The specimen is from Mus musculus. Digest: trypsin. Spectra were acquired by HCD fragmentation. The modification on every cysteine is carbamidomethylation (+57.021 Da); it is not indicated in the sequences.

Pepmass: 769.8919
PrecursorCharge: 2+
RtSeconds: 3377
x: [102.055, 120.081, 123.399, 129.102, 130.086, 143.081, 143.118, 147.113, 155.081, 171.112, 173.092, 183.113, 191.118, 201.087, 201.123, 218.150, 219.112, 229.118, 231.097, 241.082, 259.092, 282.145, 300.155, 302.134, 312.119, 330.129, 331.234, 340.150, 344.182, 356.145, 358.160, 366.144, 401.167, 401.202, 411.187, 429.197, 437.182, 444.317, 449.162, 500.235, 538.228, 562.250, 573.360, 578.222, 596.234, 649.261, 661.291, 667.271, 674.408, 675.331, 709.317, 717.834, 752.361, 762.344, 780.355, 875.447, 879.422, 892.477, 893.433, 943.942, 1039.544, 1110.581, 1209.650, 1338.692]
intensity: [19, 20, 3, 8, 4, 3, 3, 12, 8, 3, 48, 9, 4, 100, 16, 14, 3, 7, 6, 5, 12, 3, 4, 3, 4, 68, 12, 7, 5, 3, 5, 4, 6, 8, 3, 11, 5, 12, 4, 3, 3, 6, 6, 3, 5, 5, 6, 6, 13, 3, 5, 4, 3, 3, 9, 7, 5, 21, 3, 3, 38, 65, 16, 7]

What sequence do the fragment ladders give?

Converting the precursor at m/z 769.8919 (2+) to neutral mass gives 1537.769 Da.

From a start of water plus a proton (19.018), the y ions read from the C-terminal end:
y1 147.113: +128.095 = K
y2 218.150: +71.037 = A
y3 331.234: +113.084 = L/I
y4 444.317: +113.083 = L/I
y5 573.360: +129.043 = E
y6 674.408: +101.048 = T
y(n) 892.477: +218.069 = a gap (could be A + M(+15.99), or M + S, in either order)
y(n) 1039.544: +147.067 = F
y(n) 1110.581: +71.037 = A
y(n) 1209.650: +99.069 = V
y(n) 1338.692: +129.042 = E
Spacing between the final y ion and MH+: 200.08 = a gap (could be A + E, in either order)

b series, reading in from the N-terminus, initial value a proton (1.007):
b2 201.087: +200.080 = a gap (could be A + E, in either order)
b3 330.129: +129.042 = E
b4 429.197: +99.068 = V
b5 500.235: +71.038 = A

These singly charged ions give only part of the sequence: [gap 200.080]EVAF[gap 218.069]TELLAK. I and L are not distinguished.

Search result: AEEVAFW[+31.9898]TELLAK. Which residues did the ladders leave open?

200.080 = AE (calculated 200.080)
218.069 = W[+31.9898] (calculated 218.069)
Total: 1537.766 Da calculated, 1537.769 Da from the precursor.

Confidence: high
Matched peaks:
- imm E, 102.055
- imm F, 120.081
- y1-H2O, 129.102
- y1-NH3, 130.086
- int. VA-CO, 143.118
- y1, 147.113
- int. VA, 171.112
- a2, 173.092
- int. AF-CO, 191.118
- b2, 201.087
- y2-NH3, 201.123
- y2, 218.150
- int. AF, 219.112
- int. EV, 229.118
- int. TE, 231.097
- int. EE-H2O, 241.082
- int. EE, 259.092
- int. EVA-H2O, 282.145
- int. EVA, 300.155
- a3, 302.134
- b3-H2O, 312.119
- b3, 330.129
- y3, 331.234
- int. EEV-H2O, 340.150
- int. TEL, 344.182
- int. EEV, 358.160
- int. FW[+31.9898], 366.144
- a4, 401.202
- b4-H2O, 411.187
- b4, 429.197
- int. AFW[+31.9898], 437.182
- y4, 444.317
- b5, 500.235
- int. AFW[+31.9898]T, 538.228
- int. W[+31.9898]TEL, 562.250
- y5, 573.360
- int. FW[+31.9898]TE, 596.234
- y6, 674.408
- y7-NH3, 875.447
- y7, 892.477
- y8, 1039.544
- y9, 1110.581
- y10, 1209.650
- y11, 1338.692